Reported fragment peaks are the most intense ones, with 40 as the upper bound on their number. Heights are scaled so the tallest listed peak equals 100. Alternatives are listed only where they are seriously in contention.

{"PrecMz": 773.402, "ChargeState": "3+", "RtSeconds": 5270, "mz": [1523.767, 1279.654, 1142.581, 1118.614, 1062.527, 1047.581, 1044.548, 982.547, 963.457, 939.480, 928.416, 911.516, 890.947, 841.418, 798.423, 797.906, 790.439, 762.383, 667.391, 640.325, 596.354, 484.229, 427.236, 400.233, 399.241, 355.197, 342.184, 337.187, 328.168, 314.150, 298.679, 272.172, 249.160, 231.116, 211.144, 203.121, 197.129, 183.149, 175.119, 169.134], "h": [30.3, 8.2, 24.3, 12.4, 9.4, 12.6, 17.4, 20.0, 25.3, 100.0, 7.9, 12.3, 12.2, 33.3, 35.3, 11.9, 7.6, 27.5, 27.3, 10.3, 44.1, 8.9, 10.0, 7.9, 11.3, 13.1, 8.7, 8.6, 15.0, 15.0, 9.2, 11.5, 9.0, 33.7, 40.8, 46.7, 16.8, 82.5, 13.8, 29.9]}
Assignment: VMPLPVSAPFHC(+57.02)ALMAPVQPR
Probability: 99%
Formula: C105H168N28O25S3
Calculated mass: 2317.1898 Da
Matched intensity: 84%
Bonds covered: 17 of 20
Neutral mass: 2317.184 Da
Fragment annotation:
175.119  y(1) +R
272.172  y(2) +P
400.233  y(3) +Q
596.354  y(5) +PV
298.679  y(5) 2+
667.391  y(6) +A
798.423  y(7) +M
911.516  y(8) +L
982.547  y(9) +A
1142.581  y(10) +C(+57.02)
1279.654  y(11) +H
640.325  y(11) 2+
1523.767  y(13) +PF
762.383  y(13) 2+
797.906  y(14) 2+ +A
841.418  y(15) 2+ +S
890.947  y(16) 2+ +V
939.480  y(17) 2+ +P
1044.548  y(19) 2+ +PL
231.116  b(2) +VM
328.168  b(3) +P
203.121  a(2)
169.134  int PV-CO
183.149  int PL-CO
197.129  int PV
211.144  int PL
342.184  int MPL
355.197  int PVSA

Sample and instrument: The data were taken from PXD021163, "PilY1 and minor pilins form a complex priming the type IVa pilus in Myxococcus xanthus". Biological source: Myxococcus xanthus DK 1622. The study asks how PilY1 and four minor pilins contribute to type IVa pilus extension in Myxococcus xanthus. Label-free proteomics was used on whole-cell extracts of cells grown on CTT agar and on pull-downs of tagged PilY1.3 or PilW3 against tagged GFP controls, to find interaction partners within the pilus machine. Sample conditions: strain: DK1622 derivative. Enzymatic digestion was performed using trypsin. Measured on Q Exactive.